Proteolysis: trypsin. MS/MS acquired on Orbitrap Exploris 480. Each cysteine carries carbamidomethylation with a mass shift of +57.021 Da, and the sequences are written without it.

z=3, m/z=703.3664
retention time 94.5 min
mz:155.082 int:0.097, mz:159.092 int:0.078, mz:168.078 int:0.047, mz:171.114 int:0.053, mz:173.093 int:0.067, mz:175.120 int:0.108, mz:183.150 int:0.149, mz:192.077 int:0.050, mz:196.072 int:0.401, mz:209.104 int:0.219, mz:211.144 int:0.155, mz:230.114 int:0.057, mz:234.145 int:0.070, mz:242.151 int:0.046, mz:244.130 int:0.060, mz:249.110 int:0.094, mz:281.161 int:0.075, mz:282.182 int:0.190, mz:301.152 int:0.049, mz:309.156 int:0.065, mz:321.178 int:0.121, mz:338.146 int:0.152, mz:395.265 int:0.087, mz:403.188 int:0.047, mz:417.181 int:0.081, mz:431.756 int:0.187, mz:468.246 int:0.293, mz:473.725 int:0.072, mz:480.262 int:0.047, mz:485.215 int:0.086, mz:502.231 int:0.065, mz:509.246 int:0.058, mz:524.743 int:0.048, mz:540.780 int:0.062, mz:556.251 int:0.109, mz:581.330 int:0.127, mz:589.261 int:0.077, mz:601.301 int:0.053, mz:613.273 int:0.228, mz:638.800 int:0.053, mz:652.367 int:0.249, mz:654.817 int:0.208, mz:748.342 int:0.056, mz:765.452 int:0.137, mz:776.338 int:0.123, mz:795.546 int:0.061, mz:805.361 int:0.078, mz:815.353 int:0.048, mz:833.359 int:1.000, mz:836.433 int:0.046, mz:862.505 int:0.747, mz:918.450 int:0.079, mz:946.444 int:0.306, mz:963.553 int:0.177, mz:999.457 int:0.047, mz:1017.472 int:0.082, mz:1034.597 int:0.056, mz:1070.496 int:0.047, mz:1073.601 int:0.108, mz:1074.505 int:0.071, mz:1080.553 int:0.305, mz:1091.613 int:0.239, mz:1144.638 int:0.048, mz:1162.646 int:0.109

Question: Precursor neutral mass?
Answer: 2107.077 Da, calculated as (m/z − 1.00728) × 3.

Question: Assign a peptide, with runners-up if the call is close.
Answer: AHEFAGYGLAGATPLAIFSSK 99%

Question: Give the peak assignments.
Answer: 155.082 int AT-H2O, 171.114 int GL, 173.093 int AT, 183.150 int PL-CO, 209.104 b2, 211.144 int PL, 230.114 int GAT, 234.145 y2, 242.151 int GLA, 282.182 int PLA, 301.152 int AGAT, 321.178 y3, 338.146 b3, 395.265 int PLAI, 417.181 b8++, 431.756 y8++, 468.246 y4, 473.725 b9++, 485.215 b4, 509.246 b10++, 556.251 b5, 581.330 y5, 613.273 b6, 652.367 y6, 748.342 a7, 765.452 y7, 776.338 b7, 805.361 a8, 815.353 b8-H2O, 833.359 b8, 862.505 y8, 918.450 a9, 946.444 b9, 963.553 y9, 1017.472 b10, 1034.597 y10, 1073.601 y11-H2O, 1074.505 b11, 1091.613 y11, 1144.638 y12-H2O, 1162.646 y12

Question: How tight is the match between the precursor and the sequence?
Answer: The expected m/z is 703.3652, making the error +1.7 ppm.